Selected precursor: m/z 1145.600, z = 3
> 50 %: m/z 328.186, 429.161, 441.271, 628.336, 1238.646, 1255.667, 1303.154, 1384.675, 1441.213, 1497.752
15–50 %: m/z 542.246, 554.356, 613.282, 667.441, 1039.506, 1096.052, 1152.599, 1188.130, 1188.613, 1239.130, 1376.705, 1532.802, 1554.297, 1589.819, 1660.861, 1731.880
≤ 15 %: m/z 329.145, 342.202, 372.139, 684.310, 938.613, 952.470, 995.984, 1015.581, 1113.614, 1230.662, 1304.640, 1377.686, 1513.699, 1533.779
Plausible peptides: {"DLVILLYETALLSSGFSLEDPQTHANRIYR": "strong"}
Modified residues: none | Elemental formula: C155H244N40O48 | Bond coverage: 13 of 29 | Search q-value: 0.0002 | Source protein: Heat shock protein HSP 90-alpha (Hsp90aa1, P07901) | Protein's organism: Mus musculus
Peaks accounted for: 1255.67 = y10 | 1384.68 = y24²⁺ | 328.19 = b3 | 628.34 = y10²⁺ | 1441.21 = y25²⁺ | 441.27 = b4 | 1238.65 = y22²⁺ | 1497.75 = y26²⁺ | 1303.15 = y23²⁺ | 554.36 = b5 | 1039.51 = y18²⁺ | 1152.60 = y20²⁺ | 1096.05 = y19²⁺ | 1188.13 = y21²⁺ | 1554.30 = y27²⁺ | 667.44 = b6 | 995.98 = y17²⁺ | 1113.61 = b10-H2O | 952.47 = y16²⁺

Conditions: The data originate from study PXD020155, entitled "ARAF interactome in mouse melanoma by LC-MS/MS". Sample species: Mus musculus. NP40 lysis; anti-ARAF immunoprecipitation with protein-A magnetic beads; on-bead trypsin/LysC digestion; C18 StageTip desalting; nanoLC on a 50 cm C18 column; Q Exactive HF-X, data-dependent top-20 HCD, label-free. Experimental condition: strain: NRAS-mutated mouse melanoma cells; material: cultured melanoma cells; medium: HAM F-12 with 10% fetal bovine serum; extract: anti-ARAF immunoprecipitation, on-bead tryptic digest. Protease for the digest: trypsin. Setup: Q Exactive HF-X, HCD.